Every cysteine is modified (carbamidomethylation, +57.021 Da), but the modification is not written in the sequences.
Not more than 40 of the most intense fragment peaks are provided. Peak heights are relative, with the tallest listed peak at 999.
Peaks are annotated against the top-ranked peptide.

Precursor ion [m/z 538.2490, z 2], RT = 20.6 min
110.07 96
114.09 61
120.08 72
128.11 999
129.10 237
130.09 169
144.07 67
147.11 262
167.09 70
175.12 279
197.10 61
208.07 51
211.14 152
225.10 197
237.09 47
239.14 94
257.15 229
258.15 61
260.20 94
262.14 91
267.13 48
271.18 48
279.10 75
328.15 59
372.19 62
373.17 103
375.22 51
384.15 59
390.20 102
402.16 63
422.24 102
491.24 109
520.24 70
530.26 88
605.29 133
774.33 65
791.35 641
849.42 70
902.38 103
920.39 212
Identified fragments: [(147.11, "y1 +K"), (262.14, "y2 +D"), (390.20, "y3 +Q"), (491.24, "y4 +T"), (605.29, "y5 +N"), (791.35, "y7 +GE"), (920.39, "y8 +E"), (129.10, "y1-H2O"), (130.09, "y1-NH3"), (372.19, "y3-H2O"), (373.17, "y3-NH3"), (774.33, "y7-NH3"), (902.38, "y8-H2O"), (267.13, "b2-H2O"), (128.11, "a1"), (257.15, "a2"), (402.16, "internal-GENT")]
Sequence: [Acetyl]-LEGENTQDK - 99%
Modified residues: acetylation on the N-terminus; Theoretical neutral mass: 1074.4829 Da; Cleavages seen: 7 of 8; Protein's organism: Homo sapiens

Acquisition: The sample is from Homo sapiens. Sample details: clinical group: histologically normal; time: adult; material: testis; extract: SDS-PAGE gel protein fractionation; method: gel fractionation, LTQ Orbitrap Elite; fraction: 08. Digestion was done with trypsin. Fragmentation mode: HCD.